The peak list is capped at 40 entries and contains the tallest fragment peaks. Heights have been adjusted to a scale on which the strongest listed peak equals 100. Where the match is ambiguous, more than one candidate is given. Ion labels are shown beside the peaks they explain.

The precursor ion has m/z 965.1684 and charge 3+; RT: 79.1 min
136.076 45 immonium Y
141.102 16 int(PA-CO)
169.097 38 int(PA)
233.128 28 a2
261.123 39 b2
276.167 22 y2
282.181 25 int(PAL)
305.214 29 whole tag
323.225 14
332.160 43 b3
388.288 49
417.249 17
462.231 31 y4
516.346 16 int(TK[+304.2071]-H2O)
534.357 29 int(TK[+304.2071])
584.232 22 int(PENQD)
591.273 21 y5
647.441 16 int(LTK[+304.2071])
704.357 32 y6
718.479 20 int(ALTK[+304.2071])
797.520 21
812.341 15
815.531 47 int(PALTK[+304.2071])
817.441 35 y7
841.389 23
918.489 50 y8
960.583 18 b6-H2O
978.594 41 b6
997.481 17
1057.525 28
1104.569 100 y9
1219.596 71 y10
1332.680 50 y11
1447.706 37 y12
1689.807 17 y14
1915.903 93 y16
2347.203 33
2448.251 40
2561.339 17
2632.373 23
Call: YPALTK[+304.2071]PENQDIDWTLLEGETR
Match confidence: very strong, 99%
PTMs: a TMTpro tag on K6
Precursor mass error: +0.1 ppm
Intensity explained: 78%
Backbone bonds with an ion: 14 of 21
Protein match: Plastin-3 (Pls3, Q63598)
Position in protein: 377-398
Protein's organism: Rattus norvegicus
Measured neutral mass: 2892.483 Da
Residues whose order the peaks leave open: Y1-P2, L4-K6, P7-E8, N9-Q10, G19-E20, T21-R22

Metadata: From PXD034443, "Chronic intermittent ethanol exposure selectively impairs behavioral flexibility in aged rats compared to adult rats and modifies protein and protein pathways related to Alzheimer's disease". The material is from Rattus norvegicus. Sample conditions: material: hippocampus; time: young adult (8 weeks old at start); tmt mix: ethanol gavage and water gavage rats; fraction: 17. Peptides were produced with trypsin as the protease. Measured on Q Exactive HF.